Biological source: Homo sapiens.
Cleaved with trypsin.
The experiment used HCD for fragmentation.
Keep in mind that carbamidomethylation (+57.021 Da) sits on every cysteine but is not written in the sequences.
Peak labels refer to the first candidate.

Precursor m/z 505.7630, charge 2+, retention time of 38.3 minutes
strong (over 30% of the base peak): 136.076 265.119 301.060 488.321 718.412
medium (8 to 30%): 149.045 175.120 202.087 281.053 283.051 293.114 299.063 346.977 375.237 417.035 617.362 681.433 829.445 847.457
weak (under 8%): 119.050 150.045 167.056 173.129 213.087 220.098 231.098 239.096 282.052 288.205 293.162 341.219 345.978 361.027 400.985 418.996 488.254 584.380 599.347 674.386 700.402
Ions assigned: Y immonium 136.076, y1 175.120, internal ET-H2O 213.087, internal ET 231.098, a2 265.119, y2 288.205, b2 293.114, y3 375.237, y4 488.321, y5-H2O 599.347, y5 617.362, y6-H2O 700.402, y6 718.412, y7-H2O 829.445, y7 847.457
Peptide matches:
* YETELSLR (confidence 50%)
* YQ[Deamidated]TELSLR (confidence 40%)